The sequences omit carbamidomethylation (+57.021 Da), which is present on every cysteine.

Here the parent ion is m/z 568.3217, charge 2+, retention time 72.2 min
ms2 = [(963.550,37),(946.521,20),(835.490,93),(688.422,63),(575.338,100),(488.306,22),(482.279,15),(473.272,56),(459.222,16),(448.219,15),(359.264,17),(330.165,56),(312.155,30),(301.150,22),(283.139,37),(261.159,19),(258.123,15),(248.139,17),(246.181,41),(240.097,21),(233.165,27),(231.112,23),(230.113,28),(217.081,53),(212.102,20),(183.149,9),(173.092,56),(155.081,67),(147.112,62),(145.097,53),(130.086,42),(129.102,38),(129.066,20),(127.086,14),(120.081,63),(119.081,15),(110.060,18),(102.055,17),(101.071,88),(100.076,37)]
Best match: ATQFISELVK (prob. 99%)
Modifications: none
Chemical formula: C52H86N12O16
Error: +0.3 ppm
Matched intensity: 86%
Bond coverage: 8 of 9
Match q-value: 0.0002
Precursor neutral mass: 1134.629 Da
Fragment assignments:
147.112: y1
246.181: y2
359.264: y3
488.306: y4
575.338: y5
688.422: y6
835.490: y7
963.550: y8
482.279: y8++
173.092: b2
301.150: b3
448.219: b4
129.102: y1-H2O
130.086: y1-NH3
946.521: y8-NH3
473.272: y8-H2O++
155.081: b2-H2O
283.139: b3-H2O
145.097: a2
212.102: internal TQ-H2O
217.081: internal SE
230.113: internal TQ
233.165: internal FI-CO
261.159: internal FI
312.155: internal ISE-H2O
330.165: internal ISE
101.071: Imm-Q
102.055: Imm-E
120.081: Imm-F

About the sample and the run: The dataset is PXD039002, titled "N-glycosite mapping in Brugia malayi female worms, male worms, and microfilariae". Sample source (organism): Brugia malayi. The sample: material: whole worms; time: adult female; treatment: PNGase F deglycosylation in 18O water; extract: total tryptic peptides (no enrichment). The peptides result from digestion with trypsin. The peptide ions were fragmented by HCD; the mass spectrometer was Q Exactive.